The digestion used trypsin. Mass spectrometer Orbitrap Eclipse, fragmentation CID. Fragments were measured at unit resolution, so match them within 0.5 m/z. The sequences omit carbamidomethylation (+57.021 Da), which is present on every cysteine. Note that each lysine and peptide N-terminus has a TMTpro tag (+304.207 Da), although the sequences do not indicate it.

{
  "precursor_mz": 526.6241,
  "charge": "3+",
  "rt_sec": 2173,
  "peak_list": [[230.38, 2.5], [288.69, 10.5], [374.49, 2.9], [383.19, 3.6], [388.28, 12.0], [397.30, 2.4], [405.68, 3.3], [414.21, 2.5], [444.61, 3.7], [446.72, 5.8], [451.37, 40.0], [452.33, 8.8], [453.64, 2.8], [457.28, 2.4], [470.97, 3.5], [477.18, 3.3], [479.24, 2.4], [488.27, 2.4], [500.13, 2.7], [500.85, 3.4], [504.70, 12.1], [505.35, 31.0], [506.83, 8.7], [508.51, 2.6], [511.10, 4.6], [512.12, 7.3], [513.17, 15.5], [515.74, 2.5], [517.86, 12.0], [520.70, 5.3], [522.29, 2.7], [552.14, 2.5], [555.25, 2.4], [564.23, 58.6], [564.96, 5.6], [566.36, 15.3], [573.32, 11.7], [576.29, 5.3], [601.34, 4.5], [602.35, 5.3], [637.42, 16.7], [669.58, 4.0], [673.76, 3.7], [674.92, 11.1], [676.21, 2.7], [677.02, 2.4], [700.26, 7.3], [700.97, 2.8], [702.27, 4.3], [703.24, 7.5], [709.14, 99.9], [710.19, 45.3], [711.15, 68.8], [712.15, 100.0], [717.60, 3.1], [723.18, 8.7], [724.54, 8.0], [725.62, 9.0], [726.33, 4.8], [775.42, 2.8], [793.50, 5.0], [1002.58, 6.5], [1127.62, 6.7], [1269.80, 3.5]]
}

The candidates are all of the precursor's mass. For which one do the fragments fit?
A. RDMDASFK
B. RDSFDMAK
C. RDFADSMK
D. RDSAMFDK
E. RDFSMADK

Selected: E, RDFSMADK. b and y ions that find a matching peak: 6 for A, 8 for B, 9 for C, 8 for D and 12 for E.

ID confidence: confident
Ion assignments: b2²⁺ at 288.69; b4²⁺ at 405.68; y1 at 451.37; y1 13C at 452.33; b6²⁺ at 506.83; b7²⁺ at 564.23; y2 at 566.36; b2 at 576.29; y3 at 637.42; y6 at 1002.58; b7 at 1127.62